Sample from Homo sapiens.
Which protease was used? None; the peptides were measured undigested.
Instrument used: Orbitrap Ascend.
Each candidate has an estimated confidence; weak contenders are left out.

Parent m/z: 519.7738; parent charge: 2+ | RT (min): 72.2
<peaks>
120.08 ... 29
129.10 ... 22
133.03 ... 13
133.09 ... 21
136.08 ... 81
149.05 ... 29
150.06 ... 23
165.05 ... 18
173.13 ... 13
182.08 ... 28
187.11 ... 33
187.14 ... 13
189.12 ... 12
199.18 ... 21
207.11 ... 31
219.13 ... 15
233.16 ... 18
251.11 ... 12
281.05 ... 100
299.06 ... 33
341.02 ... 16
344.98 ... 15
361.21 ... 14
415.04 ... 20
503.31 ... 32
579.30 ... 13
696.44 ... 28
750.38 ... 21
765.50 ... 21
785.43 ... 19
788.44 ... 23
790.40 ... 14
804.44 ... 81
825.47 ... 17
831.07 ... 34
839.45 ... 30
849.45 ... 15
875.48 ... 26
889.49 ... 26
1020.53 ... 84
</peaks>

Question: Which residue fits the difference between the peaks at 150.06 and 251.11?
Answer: The observed gap, 101.05, agrees with the residue mass of threonine (T), 101.05.

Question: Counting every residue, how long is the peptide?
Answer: Residues: 9.

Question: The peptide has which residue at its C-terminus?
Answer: Methionine (M)

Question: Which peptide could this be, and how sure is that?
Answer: YANLRGLTM
Probability correct: 0.99

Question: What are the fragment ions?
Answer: 804.44 = y7, 136.08 = immonium Y, 207.11 = a2, 889.49 = b8, 875.48 = y8, 150.06 = y1, 788.44 = b7, 251.11 = y2

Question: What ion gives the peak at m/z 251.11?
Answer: Peak at m/z 251.11, assigned y2: the last 2 residues (TM), charge 1+.

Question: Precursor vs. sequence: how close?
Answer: Against the calculated m/z of 519.7737, the error is +0.2 ppm.

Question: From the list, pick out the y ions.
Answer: y1, y2, y7 and y8.

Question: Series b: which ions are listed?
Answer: b7 and b8.